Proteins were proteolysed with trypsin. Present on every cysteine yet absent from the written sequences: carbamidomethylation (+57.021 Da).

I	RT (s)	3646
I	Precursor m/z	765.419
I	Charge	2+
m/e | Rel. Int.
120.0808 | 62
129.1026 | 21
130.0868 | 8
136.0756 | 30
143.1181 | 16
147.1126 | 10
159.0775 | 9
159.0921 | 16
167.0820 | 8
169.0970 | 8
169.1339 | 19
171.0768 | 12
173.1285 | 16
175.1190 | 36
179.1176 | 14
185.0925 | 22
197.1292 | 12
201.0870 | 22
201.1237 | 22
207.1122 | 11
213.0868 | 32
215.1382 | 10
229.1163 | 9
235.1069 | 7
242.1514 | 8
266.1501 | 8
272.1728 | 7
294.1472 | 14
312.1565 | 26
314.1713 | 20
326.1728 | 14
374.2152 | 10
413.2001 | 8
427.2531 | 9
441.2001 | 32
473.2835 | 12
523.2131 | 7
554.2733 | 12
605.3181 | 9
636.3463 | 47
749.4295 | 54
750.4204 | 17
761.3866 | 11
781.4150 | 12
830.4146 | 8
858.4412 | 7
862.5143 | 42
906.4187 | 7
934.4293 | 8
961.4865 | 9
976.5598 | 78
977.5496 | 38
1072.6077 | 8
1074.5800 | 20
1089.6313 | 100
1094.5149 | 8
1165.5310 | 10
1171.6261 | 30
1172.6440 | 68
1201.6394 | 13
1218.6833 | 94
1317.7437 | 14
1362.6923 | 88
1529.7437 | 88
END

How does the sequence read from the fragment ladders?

A precursor at m/z 765.419 with charge 2+ means a neutral mass of 1528.823 Da.

y ions read from the C-terminal end; the starting point is water plus a proton (19.018):
y1 175.1190: +156.1012 = R
y3 374.2152: +199.0962 = possibly A + Q
y4 473.2835: +99.0683 = V
y5 636.3463: +163.0628 = Y
y6 749.4295: +113.0832 = L/I
y7 862.5143: +113.0848 = L/I
y8 976.5598: +114.0455 = N
y9 1089.6313: +113.0715 = L/I
y10 1218.6833: +129.0520 = tentatively E
y11 1317.7437: +99.0604 = V
Subtract the last y ion from the whole peptide (MH+): 212.09 = possibly D + P

b fragments, read from the N-terminus, starting with one proton (1.007):
b2 213.0868: +212.0795 = possibly D + P
b3 312.1565: +99.0697 = V
b4 441.2001: +129.0436 = tentatively E
b? 781.4150: +340.2149 = an open gap

Result: {212.0795}V{129.0436}LNLLYV{199.0962}R, incomplete where a mass is shown. Leu and Ile weigh the same, so both are written L.

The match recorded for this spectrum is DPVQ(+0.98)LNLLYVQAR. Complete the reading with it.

212.0795 = DP (calculated 212.080)
129.0436 = Q(+0.98) (calculated 129.043)
199.0962 = QA (calculated 199.096)
The whole peptide comes to 1528.825 Da, against 1528.823 measured.

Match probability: 99%
Peak assignments: 136.0756 is imm Y; 169.1339 is int(PV-28); 175.1190 is y1; 185.0925 is a2; 197.1292 is int(PV); 201.1237 is int(VQ(+0.98)-28); 213.0868 is b2; 229.1163 is int(VQ(+0.98)); 294.1472 is b3-18; 312.1565 is b3; 326.1728 is int(PVQ(+0.98)); 374.2152 is y3; 413.2001 is a4; 441.2001 is b4; 473.2835 is y4; 636.3463 is y5; 749.4295 is y6; 781.4150 is b7; 862.5143 is y7; 976.5598 is y8; 1072.6077 is y9-17; 1089.6313 is y9; 1218.6833 is y10; 1317.7437 is y11